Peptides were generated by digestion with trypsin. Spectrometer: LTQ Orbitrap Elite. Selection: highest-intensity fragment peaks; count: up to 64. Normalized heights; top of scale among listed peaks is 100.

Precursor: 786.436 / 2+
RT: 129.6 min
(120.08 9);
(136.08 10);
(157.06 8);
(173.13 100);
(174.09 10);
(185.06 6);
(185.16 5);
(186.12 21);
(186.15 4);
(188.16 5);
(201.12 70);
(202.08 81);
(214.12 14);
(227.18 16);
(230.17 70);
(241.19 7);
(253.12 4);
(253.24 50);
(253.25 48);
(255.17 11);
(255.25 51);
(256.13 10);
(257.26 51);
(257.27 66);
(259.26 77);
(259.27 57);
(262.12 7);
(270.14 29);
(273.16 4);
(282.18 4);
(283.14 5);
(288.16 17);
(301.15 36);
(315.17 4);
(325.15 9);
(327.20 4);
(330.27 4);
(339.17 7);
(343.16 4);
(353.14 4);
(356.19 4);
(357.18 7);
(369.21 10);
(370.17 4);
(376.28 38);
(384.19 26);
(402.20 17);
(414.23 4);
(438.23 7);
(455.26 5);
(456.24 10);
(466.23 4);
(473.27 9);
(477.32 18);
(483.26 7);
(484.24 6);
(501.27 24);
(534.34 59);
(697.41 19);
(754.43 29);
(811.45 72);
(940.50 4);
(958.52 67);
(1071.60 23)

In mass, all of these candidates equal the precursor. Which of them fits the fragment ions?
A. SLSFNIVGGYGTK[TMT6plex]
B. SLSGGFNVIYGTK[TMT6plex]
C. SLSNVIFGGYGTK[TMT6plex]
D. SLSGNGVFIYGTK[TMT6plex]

Best fit: C
Matched b and y ions stand at 8 for A, 7 for B, 12 for C and 6 for D.

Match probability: 99%
Fragment assignments: 120.08 = immonium F | 136.08 = immonium Y | 173.13 = a2+ | 174.09 = internal SN-CO | 186.12 = internal NV-CO | 201.12 = b2+ | 202.08 = internal SN | 214.12 = internal NV | 230.17 = tag ion | 262.12 = internal FGG | 270.14 = b3-H2O+ | 283.14 = internal SNV-H2O | 288.16 = b3+ | 301.15 = internal SNV | 315.17 = internal LSN | 327.20 = internal NVI | 376.28 = y1+ | 384.19 = b4-H2O+ | 402.20 = b4+ | 414.23 = internal LSNV | 473.27 = a5+ | 477.32 = y2+ | 483.26 = b5-H2O+ | 484.24 = b5-NH3+ | 501.27 = b5+ | 534.34 = y3+ | 697.41 = y4+ | 754.43 = y5+ | 811.45 = y6+ | 958.52 = y7+ | 1071.60 = y8+